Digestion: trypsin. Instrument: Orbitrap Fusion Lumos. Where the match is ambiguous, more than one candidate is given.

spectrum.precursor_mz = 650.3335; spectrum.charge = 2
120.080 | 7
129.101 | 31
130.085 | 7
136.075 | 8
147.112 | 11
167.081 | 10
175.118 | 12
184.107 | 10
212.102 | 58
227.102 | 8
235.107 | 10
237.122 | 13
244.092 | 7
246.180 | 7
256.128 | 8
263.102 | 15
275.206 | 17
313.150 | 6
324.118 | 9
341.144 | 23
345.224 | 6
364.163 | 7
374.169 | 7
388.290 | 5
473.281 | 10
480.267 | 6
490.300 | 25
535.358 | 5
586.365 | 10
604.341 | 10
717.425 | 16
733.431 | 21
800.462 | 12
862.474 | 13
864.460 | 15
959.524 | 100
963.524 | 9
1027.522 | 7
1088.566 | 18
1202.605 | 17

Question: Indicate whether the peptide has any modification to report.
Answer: No, none.

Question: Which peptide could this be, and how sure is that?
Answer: PNEPEFLQAVR - confident

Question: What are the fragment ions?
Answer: 175.118 is y1 | 345.224 is y3 | 473.281 is y4 | 586.365 is y5 | 733.431 is y6 | 862.474 is y7 | 959.524 is y8 | 480.267 is y8(2+) | 1088.566 is y9 | 1202.605 is y10 | 212.102 is b2 | 341.144 is b3 | 324.118 is b3-NH3 | 184.107 is a2 | 313.150 is a3 | 227.102 is int EP | 244.092 is int NE | 374.169 is int PEF | 120.080 is F immonium

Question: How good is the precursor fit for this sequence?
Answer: Calculated m/z 650.3382 implies an error of -7.3 ppm.

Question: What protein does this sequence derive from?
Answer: Glutamate dehydrogenase (Fjoh_0708, A5FM33), residues 17 to 27.

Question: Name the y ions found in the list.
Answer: y1, y3, y4, y5, y6, y7, y8, y9 and y10.